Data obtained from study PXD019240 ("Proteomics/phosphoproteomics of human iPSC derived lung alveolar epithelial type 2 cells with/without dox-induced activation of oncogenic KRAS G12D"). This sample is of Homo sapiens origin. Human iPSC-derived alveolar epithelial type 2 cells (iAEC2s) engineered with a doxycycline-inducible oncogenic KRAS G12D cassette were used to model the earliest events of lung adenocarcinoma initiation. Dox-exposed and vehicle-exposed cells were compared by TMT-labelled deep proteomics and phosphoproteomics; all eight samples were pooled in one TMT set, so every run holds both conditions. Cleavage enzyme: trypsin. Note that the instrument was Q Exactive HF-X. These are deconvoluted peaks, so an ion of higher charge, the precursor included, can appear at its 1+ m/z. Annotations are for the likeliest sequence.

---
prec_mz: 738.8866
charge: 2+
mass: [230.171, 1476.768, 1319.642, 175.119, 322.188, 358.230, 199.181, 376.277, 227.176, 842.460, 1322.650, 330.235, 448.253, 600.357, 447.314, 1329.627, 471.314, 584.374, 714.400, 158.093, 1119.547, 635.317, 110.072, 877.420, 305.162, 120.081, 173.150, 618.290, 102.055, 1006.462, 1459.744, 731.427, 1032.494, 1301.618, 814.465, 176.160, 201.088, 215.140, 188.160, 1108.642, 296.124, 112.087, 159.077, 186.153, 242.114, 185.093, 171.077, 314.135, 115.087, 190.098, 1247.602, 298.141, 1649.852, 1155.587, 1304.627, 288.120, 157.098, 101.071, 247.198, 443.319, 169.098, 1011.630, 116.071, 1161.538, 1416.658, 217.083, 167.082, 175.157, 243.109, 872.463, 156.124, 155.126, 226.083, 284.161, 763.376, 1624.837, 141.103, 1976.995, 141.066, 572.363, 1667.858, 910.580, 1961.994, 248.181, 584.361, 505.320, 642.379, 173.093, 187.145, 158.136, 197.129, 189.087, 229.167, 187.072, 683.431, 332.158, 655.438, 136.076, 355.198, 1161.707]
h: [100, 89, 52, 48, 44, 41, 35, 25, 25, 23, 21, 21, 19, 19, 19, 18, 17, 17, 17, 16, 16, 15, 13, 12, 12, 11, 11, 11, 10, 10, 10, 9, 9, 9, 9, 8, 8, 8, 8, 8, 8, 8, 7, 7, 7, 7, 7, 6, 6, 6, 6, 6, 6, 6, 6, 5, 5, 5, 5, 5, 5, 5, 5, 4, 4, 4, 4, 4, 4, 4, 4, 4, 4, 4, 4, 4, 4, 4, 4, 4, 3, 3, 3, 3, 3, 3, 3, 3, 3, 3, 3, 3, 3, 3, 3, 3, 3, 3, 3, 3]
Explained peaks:
imm(Q) 101.07
imm(E) 102.06
imm(R-NH3) 112.09
imm(F) 120.08
y1-NH3+ 158.09
y1+ 175.12
intact tag 230.17
PSE-H2O internal 296.12
y2-NH3+ 305.16
PSE internal 314.14
y2+ 322.19
a1+ 330.24
b1+ 358.23
a2+ 443.32
b2+ 471.31
a3+ 572.36
b3+ 600.36
y5-NH3+ 618.29
y5+ 635.32
b4+ 714.40
y6+ 763.38
a5+ 814.47
b5+ 842.46
y7+ 877.42
y8+ 1006.46
y9+ 1119.55
b8+ 1155.59
p+ 1476.77
Peptide: (+229.16)-QLENQPSEFR
Est. probability: 0.99
Error: +1.0 ppm | Explained intensity: 51% | Bonds covered: 7 of 9 | From protein: mRNA export factor RAE1 (RAE1, P78406) | Residues the ladder does not order: P6-E8